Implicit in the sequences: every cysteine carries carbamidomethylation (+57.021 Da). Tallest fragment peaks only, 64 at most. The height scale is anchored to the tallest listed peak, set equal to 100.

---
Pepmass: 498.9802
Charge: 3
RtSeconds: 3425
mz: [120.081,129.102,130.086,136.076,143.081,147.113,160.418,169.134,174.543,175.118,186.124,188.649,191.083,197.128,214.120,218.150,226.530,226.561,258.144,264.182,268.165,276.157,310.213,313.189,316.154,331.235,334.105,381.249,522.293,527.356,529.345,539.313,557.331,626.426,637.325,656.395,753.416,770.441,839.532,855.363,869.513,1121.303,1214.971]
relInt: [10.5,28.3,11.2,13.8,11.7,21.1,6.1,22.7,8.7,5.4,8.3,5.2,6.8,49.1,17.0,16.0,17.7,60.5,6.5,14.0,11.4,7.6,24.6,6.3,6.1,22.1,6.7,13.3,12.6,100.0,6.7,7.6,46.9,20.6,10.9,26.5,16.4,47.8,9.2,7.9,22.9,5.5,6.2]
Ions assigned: y5 527.356, internal VP 197.128, b7 770.441, b5 557.331, y1-H2O 129.102, b6 656.395, internal PVI 310.213, b8 869.513, internal VP-CO 169.134, y3 331.235, y1 147.113, y6 626.426, internal VN 214.120, b7-NH3 753.416, y2 218.150, y5++ 264.182, internal PVIA 381.249, y1-NH3 130.086, y8 839.532, internal VN-CO 186.124, b5-H2O 539.313, internal VVN 313.189
Putative peptide: KLSEVVNVVPVIAK, 99%
PTMs: none; Formula: C69H123N17O19; Calculated monoisotopic mass: 1493.9181 Da; Precursor mass error: +0.4 ppm; Matched intensity: 70%; Bond coverage: 8 of 13; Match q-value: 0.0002; Measured neutral mass: 1493.919 Da

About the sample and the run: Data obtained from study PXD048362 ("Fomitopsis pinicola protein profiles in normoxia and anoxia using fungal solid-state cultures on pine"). The origin of the sample is Fomitopsis pinicola. Digestion of the proteins employed trypsin. The instrument used was Orbitrap Exploris 480.